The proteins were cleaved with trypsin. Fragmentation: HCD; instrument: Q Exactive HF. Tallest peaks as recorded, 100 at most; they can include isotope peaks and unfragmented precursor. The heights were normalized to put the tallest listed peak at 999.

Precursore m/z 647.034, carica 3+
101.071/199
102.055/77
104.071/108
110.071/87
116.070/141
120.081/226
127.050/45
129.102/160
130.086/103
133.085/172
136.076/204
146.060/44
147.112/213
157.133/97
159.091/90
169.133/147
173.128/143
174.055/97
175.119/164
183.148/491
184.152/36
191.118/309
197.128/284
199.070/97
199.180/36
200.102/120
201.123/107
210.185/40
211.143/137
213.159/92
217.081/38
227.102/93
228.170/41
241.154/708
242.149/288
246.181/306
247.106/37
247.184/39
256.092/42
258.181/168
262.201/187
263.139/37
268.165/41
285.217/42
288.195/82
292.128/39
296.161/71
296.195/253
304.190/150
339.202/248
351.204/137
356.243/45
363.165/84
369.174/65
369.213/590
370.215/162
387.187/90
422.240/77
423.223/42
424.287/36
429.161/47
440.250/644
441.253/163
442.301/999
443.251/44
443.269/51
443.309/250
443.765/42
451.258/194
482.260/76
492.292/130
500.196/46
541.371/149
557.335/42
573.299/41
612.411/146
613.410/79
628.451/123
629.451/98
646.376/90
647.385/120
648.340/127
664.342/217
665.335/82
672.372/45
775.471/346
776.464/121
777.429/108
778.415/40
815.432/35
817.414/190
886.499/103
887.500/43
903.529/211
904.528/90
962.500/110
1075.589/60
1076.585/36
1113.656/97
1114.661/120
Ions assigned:
| m/z | ion |
|---|---|
| 147.112 | y1 +K |
| 246.181 | y2 +V |
| 173.128 | y3 2+ +V |
| 442.301 | y4 +P |
| 541.371 | y5 +V |
| 612.411 | y6 +A |
| 775.471 | y7 +Y |
| 903.529 | y8 +Q |
| 1113.656 | y10 +PI |
| 557.335 | y10 2+ |
| 241.154 | b2 +(fo)-VL |
| 369.213 | b3 +Q |
| 440.250 | b4 +A |
| 129.102 | y1-H2O |
| 130.086 | y1-NH3 |
| 228.170 | y2-H2O |
| 886.499 | y8-NH3 |
| 777.429 | y15-NH3 2+ |
| 351.204 | b3-H2O |
| 422.240 | b4-H2O |
| 423.223 | b4-NH3 |
| 213.159 | a2 |
| 169.133 | int(VP-CO) |
| 183.148 | int(PI-CO) |
| 197.128 | int(VP) |
| 199.070 | int(SE-H2O) |
| 200.102 | int(QA) |
| 211.143 | int(PI) |
| 217.081 | int(SE) |
| 227.102 | int(EP) |
| 242.149 | int(LQ) |
| 268.165 | int(AVP) |
| 292.128 | int(QY) |
| 296.195 | int(VPV) |
| 339.202 | int(PIQ) |
| 363.165 | int(QYA) |
| 387.187 | int(LGSE) |
| 573.299 | int(PIQYA) |
| 672.372 | int(PIQYAV) |
| 101.071 | imm Q |
| 102.055 | imm E |
| 136.076 | imm Y |
| 184.152 | int(PI-CO) 13C |
| 247.184 | y2 13C |
| 370.215 | b3 13C |
| 441.253 | b4 13C |
| 613.410 | y6 13C |
| 887.500 | y8-NH3 13C |
| 904.528 | y8 13C |
| 1114.661 | y10 13C |
Possible identities:
- (fo)-VLQALGSEPIQYAVPVVK (prob. 0.85)
- anything else (prob. 0.15)
Bond coverage: 12 of 17 | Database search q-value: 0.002 | Neutral mass: 1938.080 Da